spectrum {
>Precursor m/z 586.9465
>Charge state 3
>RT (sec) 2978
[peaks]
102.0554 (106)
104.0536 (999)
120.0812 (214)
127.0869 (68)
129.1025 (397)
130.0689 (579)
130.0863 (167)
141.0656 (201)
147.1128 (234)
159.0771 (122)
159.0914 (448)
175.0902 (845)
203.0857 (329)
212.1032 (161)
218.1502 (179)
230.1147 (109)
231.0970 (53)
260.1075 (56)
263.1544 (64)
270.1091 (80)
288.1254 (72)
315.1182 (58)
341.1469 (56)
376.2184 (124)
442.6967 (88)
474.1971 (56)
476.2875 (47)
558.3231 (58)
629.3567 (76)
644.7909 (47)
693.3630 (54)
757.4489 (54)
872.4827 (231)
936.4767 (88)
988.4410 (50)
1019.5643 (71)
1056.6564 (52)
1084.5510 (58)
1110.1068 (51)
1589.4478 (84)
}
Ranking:
1) MAGTEWFDKAM[Oxidation]VGTAK [fairly confident, 90%]
Theoretical neutral mass: 1757.8117 Da | Bond coverage: 7 of 15 | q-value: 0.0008 | Observed mass: 1757.818 Da | Residues the ladder does not order: M1-A2, T4-F7, D8-K9, A10-V12, G13-T14
Assignments: 104.0536 (imm(M)); 175.0902 (a2); 159.0914 (imm(W)); 129.1025 (y1-H2O); 203.0857 (b2); 147.1128 (y1); 872.4827 (y9-CH4SO); 120.0812 (imm(F)); 141.0656 (GT-H2O internal); 218.1502 (y2); 130.0863 (y1-NH3); 212.1032 (AGT-H2O internal); 376.2184 (y4); 159.0771 (GT internal); 230.1147 (AGT internal); 102.0554 (imm(E)); 936.4767 (y9); 558.3231 (y6-CH4SO); 474.1971 (GTEW internal); 260.1075 (b3); 693.3630 (y7); 231.0970 (TE internal)

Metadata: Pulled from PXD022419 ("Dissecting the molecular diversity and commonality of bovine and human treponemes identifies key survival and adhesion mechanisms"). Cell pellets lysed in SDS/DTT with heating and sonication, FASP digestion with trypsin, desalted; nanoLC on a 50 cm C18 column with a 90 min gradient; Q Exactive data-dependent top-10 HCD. Sample details: material: cell pellet. Proteins were cut into peptides with trypsin. The experiment used Q Exactive as its mass spectrometer.